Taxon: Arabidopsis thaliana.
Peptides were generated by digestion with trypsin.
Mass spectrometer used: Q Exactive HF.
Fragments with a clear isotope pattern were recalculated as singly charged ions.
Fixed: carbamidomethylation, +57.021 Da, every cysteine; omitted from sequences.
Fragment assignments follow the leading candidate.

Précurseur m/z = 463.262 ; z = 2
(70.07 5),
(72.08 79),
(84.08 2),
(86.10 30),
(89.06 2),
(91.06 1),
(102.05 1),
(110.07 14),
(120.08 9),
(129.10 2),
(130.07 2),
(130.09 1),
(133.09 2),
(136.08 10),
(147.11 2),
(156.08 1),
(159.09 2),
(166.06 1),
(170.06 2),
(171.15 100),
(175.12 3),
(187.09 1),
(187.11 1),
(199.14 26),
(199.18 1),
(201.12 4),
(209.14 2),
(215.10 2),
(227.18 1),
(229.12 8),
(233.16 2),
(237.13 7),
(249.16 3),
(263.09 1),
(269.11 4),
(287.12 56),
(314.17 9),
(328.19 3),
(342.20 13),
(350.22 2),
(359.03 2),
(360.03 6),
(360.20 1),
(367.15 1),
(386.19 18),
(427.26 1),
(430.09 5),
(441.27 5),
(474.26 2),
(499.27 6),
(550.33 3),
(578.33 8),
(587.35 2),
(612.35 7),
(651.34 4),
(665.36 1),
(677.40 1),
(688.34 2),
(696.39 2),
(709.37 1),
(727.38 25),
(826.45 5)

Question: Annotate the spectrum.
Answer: {"y2 +HM": 287.12, "y3 +V": 386.19, "y4 +I": 499.27, "y5 +L": 612.35, "y6 +D": 727.38, "y7 +V": 826.45, "b2 +VV": 199.14, "b3 +D": 314.17, "b4 +L": 427.26, "y2-H2O": 269.11, "y6-H2O": 709.37, "a2": 171.15, "internal VD-CO": 187.11, "internal LI-CO": 199.18, "internal DL-CO": 201.12, "internal VH-CO": 209.14, "internal VD": 215.10, "internal LI": 227.18, "internal DL": 229.12, "internal VH": 237.13, "internal VDL": 328.19, "internal DLI": 342.20, "internal IVH": 350.22, "internal VDLI": 441.27, "Imm-V": 72.08, "Imm-L/I": 86.10, "Imm-H": 110.07}

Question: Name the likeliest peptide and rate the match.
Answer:
#1 VVDLIVHM (0.99)

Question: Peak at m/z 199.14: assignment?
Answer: The identity of the m/z 199.14 peak is b2: the first 2 residues (VV), charge 1+.

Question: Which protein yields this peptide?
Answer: Glyceraldehyde-3-phosphate dehydrogenase GAPC2, cytosolic (GAPC2, Q9FX54), residues 328 to 335; number of other genes with the same peptide: 7.

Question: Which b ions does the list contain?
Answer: b2, b3 and b4.